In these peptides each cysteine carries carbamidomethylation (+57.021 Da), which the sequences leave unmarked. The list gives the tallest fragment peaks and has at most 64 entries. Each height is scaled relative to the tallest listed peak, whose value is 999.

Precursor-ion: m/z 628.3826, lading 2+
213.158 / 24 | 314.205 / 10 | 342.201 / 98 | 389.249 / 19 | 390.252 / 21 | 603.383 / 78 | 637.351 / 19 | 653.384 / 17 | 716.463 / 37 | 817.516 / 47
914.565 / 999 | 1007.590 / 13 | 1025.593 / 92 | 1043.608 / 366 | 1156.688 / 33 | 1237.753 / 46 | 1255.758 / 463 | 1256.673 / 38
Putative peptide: VLEPTLK[+86.0368]TLR
Confidence in the match: 0.90
PTMs: hydroxyisobutyrylation on K7
Elemental formula: C57H102N14O17
Calculated mass: 1254.7547 Da
Cleavages seen: 7 of 9
Order taken from the database: T8-R10
What each peak is:
- 213.16: b2
- 314.21: a3
- 342.20: b3
- 389.25: y3
- 603.38: y4
- 653.38: b6
- 716.46: y5
- 817.52: y6
- 914.57: y7
- 1025.59: y8-H2O
- 1043.61: y8
- 1156.69: y9
- 1255.76: p

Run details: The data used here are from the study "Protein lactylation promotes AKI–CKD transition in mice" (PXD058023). Sampled organism(s): Mus musculus. Recorded for this sample: material: kidney. The protein sample was treated with trypsin for digestion. The experiment used timsTOF Pro as its mass spectrometer. Fragment peaks have been charge-reduced to 1+ wherever their charge could be determined.